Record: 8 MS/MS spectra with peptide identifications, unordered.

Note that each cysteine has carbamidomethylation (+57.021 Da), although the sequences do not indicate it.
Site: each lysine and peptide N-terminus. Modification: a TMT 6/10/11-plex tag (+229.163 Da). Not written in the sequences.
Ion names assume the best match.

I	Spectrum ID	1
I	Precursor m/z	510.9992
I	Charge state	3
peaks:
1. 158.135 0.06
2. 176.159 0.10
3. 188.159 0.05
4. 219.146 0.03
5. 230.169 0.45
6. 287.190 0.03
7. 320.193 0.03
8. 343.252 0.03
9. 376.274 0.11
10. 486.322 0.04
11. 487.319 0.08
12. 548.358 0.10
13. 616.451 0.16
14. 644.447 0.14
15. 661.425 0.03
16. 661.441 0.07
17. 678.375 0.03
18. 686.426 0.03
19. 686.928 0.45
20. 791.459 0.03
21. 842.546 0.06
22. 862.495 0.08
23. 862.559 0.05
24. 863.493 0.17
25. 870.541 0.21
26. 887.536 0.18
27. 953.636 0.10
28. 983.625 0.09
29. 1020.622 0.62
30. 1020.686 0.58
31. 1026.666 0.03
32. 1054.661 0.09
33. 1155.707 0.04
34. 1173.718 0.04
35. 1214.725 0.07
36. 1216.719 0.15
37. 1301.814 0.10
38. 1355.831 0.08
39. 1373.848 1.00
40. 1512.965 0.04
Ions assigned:
  230.169 whole tag
  287.190 b1
  376.274 y1
  548.358 y3
  616.451 a2
  644.447 b2
  661.441 y4
  842.546 a4
  870.541 b4
  887.536 y6
  983.625 b5
  1026.666 a6
  1054.661 b6
  1155.707 b7
Candidate peptides:
* GKPELATK, probability 99%
Modified residues: only the fixed ones
Measured neutral mass: 1529.976 Da

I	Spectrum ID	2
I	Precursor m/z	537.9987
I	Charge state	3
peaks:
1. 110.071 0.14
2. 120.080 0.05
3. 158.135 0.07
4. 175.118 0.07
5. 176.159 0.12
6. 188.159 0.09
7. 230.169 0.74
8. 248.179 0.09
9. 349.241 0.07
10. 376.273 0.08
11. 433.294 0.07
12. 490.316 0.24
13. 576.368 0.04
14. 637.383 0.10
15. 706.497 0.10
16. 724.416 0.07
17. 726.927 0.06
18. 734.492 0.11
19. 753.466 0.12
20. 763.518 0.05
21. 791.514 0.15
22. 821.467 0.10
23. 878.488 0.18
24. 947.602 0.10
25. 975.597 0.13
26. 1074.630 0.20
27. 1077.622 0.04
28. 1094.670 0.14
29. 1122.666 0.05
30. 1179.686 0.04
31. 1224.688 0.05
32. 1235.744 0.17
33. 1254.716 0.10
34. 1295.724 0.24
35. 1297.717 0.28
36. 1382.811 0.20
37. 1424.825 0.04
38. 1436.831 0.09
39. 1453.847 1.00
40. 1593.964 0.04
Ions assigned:
  120.080 imm(F)
  230.169 whole tag
  349.241 a1
  376.273 y1
  433.294 y2
  490.316 y3
  637.383 y4
  706.497 a2
  724.416 y5
  734.492 b2
  763.518 a3
  791.514 b3
  821.467 y6
  878.488 y7
  947.602 a5
  975.597 b5
  1094.670 a6
  1122.666 b6
  1179.686 b7
  1235.744 y8
Candidate peptides:
* FKGPSFGGK, probability 99%
Modified residues: only the fixed ones
Measured neutral mass: 1610.974 Da

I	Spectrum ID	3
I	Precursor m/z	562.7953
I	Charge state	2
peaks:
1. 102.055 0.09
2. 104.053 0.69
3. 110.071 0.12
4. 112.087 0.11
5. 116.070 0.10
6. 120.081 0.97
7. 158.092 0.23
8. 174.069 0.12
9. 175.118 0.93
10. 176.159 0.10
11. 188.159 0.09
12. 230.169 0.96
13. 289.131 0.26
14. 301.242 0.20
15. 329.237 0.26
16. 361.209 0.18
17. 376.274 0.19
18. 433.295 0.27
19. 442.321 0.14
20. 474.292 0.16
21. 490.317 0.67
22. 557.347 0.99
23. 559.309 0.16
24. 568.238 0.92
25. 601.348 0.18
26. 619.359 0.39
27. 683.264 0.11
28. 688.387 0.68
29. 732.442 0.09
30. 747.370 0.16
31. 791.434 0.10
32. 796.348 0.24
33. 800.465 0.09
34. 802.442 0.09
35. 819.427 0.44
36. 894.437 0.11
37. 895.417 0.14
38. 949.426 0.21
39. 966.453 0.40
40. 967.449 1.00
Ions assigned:
  104.053 imm(M)
  112.087 imm(R-NH3)
  158.092 y1-NH3
  175.118 y1
  230.169 whole tag
  289.131 y2-NH3
  301.242 a1
  329.237 b1
  442.321 b2
  557.347 b3
  568.238 y4
  683.264 y5
  688.387 b4
  791.434 a5
  796.348 y6
  819.427 b5
Candidate peptides:
* VLDMMMR, probability 99%
Modified residues: only the fixed ones
Measured neutral mass: 1123.576 Da

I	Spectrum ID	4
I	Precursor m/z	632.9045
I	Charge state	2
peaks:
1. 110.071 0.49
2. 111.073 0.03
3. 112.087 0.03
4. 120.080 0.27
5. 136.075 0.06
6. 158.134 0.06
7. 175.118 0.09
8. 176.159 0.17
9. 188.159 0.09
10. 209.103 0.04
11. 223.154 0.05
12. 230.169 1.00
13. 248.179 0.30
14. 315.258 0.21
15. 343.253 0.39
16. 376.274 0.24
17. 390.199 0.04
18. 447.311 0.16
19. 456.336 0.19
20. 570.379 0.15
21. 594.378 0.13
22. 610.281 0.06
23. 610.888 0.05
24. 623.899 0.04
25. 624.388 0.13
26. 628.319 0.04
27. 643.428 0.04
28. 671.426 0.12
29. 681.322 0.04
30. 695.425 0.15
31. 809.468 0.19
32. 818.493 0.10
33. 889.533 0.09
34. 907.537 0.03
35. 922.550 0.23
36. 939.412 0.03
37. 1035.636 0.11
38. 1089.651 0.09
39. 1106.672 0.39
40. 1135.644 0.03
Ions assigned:
  120.080 imm(F)
  230.169 whole tag
  315.258 a1
  343.253 b1
  376.274 y1
  447.311 y2
  456.336 b2
  570.379 b3
  594.378 y3
  623.899 precursor-H2O++
  624.388 precursor-NH3++
  643.428 a4
  671.426 b4
  695.425 y4
  809.468 y5
  818.493 b5
  889.533 b6
  922.550 y6
Candidate peptides:
* LLNTFAK, probability 99%
Modified residues: only the fixed ones
Measured neutral mass: 1263.794 Da

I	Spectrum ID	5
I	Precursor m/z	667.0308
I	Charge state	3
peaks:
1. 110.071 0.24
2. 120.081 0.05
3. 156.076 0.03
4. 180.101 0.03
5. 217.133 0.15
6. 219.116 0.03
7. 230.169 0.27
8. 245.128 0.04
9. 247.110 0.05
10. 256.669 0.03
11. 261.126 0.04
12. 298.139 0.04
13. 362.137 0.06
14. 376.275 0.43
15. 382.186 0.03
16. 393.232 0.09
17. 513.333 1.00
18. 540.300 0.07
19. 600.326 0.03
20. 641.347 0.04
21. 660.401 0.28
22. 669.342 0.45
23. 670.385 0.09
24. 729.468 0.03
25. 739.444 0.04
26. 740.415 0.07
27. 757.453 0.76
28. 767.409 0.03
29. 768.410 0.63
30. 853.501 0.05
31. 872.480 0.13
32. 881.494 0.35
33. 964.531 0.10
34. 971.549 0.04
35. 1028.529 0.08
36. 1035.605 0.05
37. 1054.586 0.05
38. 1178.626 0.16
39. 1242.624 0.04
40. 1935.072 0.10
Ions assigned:
  110.071 imm(H)
  120.081 imm(F)
  217.133 internal PF-CO
  219.116 internal M[+15.9949]V-CO
  230.169 whole tag
  245.128 internal PF
  247.110 internal M[+15.9949]V
  261.126 internal IM[+15.9949]
  362.137 internal M[+15.9949]VD
  376.275 y1
  382.186 internal PFH
  393.232 b1
  513.333 y2
  540.300 b2
  641.347 a3
  660.401 y3
  669.342 b3
  739.444 y4-H2O
  740.415 a4
  757.453 y4
  768.410 b4
  853.501 a5
  872.480 y5
  881.494 b5
  964.531 b6-CH4SO
  971.549 y6
  1028.529 b6
  1054.586 y7-CH4SO
  1178.626 b8-CH4SO
  1242.624 b8
Candidate peptides:
* YFEVIM[+15.9949]VDPFHK, probability 99%
Modified residues: oxidation on M6
Measured neutral mass: 1998.071 Da

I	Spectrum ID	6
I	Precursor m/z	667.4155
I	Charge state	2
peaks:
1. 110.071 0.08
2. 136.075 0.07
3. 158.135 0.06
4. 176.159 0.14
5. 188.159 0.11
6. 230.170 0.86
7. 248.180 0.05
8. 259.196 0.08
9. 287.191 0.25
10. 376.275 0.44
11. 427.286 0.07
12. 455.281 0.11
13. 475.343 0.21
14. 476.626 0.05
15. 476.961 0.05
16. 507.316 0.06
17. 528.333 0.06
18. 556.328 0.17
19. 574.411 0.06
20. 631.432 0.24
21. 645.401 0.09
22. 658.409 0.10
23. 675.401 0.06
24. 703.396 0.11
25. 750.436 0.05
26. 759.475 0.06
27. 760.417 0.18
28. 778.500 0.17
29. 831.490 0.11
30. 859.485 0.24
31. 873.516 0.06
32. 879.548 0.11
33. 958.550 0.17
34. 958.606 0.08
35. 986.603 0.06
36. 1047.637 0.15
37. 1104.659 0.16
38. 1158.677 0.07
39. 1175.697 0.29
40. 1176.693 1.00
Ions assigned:
  230.170 whole tag
  259.196 a1
  287.191 b1
  376.275 y1
  427.286 a3
  455.281 b3
  475.343 y2
  528.333 a4
  556.328 b4
  574.411 y3
  631.432 y4
  658.409 precursor-H2O++
  675.401 a5
  703.396 b5
  760.417 b6
  778.500 y5
  831.490 a7
  859.485 b7
  879.548 y6
  958.550 b8
  1047.637 y8
Candidate peptides:
* GPATFGVVK, probability 99%
Modified residues: only the fixed ones
Measured neutral mass: 1332.816 Da

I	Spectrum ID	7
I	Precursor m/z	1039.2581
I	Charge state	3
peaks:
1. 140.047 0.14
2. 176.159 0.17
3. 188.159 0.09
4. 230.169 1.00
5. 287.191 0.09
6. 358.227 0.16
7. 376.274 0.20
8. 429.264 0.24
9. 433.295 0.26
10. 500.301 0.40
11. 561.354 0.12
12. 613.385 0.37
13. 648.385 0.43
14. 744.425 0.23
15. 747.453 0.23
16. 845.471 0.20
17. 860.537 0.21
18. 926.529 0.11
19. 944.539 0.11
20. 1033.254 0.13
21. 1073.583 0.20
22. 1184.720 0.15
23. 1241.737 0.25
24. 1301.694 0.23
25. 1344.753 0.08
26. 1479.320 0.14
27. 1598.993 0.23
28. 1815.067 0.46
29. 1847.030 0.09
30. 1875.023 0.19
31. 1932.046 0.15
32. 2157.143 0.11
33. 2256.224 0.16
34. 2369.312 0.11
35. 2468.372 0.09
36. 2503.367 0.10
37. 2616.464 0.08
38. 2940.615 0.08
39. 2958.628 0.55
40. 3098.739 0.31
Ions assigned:
  230.169 whole tag
  287.191 b1
  358.227 b2
  376.274 y1
  429.264 b3
  433.295 y2
  500.301 b4
  561.354 y3
  613.385 b5
  648.385 y4
  744.425 b6
  747.453 y5
  845.471 b7
  860.537 y6
  926.529 b8-H2O
  944.539 b8
  1033.254 precursor-H2O+++
  1073.583 b9
  1184.720 y9
  1241.737 y10
  1301.694 b11
  1598.993 y11
  1815.067 y13
  1847.030 a14
  1875.023 b14
  1932.046 b15
  2157.143 b17
  2256.224 b18
  2369.312 b19
  2468.372 b20
  2503.367 y19
  2616.464 y20
Candidate peptides:
* GAAALMTVEIDSEKGPQVLVSQGK, probability 99%
Modified residues: only the fixed ones
Measured neutral mass: 3114.752 Da

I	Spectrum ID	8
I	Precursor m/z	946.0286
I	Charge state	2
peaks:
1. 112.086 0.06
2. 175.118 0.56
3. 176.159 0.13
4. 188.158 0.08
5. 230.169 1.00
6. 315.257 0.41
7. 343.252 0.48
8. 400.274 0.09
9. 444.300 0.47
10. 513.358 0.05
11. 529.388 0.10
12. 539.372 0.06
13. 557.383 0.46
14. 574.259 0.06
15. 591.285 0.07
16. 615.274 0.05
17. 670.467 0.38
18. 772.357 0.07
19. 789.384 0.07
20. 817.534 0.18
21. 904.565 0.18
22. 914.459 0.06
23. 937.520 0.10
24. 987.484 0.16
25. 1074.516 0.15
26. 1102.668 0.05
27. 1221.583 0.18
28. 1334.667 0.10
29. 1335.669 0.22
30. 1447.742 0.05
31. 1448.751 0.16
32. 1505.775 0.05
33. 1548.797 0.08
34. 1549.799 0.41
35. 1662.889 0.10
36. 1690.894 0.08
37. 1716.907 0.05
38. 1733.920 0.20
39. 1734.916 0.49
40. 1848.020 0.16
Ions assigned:
  112.086 imm(R-NH3)
  175.118 y1
  230.169 whole tag
  315.257 a1
  343.252 b1
  444.300 b2
  529.388 a3
  539.372 b3-H2O
  557.383 b3
  574.259 y5-NH3
  591.285 y5
  615.274 internal PTGPFD
  670.467 b4
  772.357 y7-NH3
  789.384 y7
  817.534 b5
  904.565 b6
  937.520 precursor-NH3++
  987.484 y9
  1074.516 y10
  1102.668 b8
  1221.583 y11
  1334.667 y12
  1447.742 y13
  1548.797 y14
Candidate peptides:
* ITLLFSPTPTGPFDR, probability 99%
Modified residues: only the fixed ones
Measured neutral mass: 1890.043 Da

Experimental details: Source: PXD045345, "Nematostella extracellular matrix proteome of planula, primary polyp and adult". This one is from Nematostella vectensis. Proteolysis was carried out with trypsin. Instrument | Q Exactive.